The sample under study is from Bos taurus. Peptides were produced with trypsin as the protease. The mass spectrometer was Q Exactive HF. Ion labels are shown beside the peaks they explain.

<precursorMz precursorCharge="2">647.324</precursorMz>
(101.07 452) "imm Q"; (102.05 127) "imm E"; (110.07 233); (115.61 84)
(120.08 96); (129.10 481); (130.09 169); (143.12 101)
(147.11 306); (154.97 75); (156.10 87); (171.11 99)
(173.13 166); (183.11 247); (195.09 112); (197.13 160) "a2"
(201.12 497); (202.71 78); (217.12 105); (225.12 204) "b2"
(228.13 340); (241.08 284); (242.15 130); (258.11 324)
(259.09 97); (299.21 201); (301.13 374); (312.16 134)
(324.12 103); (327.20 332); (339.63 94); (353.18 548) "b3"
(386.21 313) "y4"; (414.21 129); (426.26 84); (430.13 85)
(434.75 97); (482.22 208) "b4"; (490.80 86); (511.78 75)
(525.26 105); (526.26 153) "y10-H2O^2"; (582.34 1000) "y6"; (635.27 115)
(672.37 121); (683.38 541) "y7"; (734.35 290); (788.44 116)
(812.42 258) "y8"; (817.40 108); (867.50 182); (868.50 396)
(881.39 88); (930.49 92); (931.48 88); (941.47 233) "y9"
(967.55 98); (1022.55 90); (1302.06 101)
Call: [-17.0265]-QLQEETPVGGPR [confident]
Formula: C55H88N16O20; Calculated mass: 1292.6361 Da; Explained intensity: 35%; Bond coverage: 6 of 11; Organism: Bos taurus; Stretches of unproven order: Q1-L2, P7-V8, G9-R12